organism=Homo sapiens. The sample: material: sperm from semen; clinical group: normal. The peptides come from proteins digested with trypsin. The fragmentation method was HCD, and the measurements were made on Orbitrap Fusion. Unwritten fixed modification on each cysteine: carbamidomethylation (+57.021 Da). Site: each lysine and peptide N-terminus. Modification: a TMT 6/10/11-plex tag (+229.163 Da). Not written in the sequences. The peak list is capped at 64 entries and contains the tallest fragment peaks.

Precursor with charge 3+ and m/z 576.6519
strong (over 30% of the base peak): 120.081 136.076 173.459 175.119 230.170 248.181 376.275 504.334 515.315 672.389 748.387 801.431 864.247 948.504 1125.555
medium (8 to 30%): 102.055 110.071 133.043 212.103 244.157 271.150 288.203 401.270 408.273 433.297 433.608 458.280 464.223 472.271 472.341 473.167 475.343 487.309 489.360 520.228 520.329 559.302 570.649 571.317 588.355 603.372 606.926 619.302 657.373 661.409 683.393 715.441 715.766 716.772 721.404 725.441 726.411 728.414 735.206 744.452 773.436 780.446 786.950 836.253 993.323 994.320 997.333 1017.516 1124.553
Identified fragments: 133.043 is imm. C(cam) | 136.076 is imm. Y | 230.170 is intact tag | 376.275 is y1 | 433.297 is y2 | 520.329 is y3 | 570.649 is prec-H2O+++ | 588.355 is b4 | 683.393 is y4 | 748.387 is b5 | 780.446 is y5 | 948.504 is b7
First choice: ATSVCISPYSGK, probability 0.99
Elemental formula: C70[13C]8H128N16[15N]2O23S
Calculated monoisotopic mass: 1726.9330 Da
Mass error: +0.5 ppm
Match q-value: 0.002
Source protein: Very large A-kinase anchor protein (CRYBG3, Q68DQ2)
Location: 2862-2873
Organism: Homo sapiens